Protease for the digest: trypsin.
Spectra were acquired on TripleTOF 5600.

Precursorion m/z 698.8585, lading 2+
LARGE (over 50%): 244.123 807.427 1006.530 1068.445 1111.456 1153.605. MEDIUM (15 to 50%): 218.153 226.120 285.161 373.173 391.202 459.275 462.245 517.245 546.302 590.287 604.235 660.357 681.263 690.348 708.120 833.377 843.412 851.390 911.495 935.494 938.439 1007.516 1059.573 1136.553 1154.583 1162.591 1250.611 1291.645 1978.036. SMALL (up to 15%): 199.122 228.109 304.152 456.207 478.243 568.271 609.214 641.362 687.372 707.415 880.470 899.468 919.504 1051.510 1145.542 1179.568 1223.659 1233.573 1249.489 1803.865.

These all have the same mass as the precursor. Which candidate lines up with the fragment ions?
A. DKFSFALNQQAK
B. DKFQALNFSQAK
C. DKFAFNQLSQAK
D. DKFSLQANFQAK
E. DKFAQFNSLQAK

Choice E (DKFAQFNSLQAK). Compare the matched b and y ions: 13 for A, 11 for B, 13 for C, 12 for D and 17 for E.

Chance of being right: 99%
Identified fragments: 1006.53 is y(9); 807.43 is y(7); 1153.61 is y(10); 244.12 is b(2); 935.49 is y(8); 690.35 is p-17^2; 590.29 is b(5); 218.15 is y(2); 391.20 is b(3); 459.28 is y(4); 373.17 is b(3)-18; 462.25 is b(4); 517.25 is b(9)-18^2; 938.44 is b(8); 1162.59 is b(10)-17; 1250.61 is b(11); 851.39 is b(7); 660.36 is y(6); 833.38 is b(7)-18; 1136.55 is y(10)-17; 226.12 is b(2)-18; 641.36 is y(11)^2; 1051.51 is b(9); 1233.57 is b(11)-17; 1179.57 is b(10)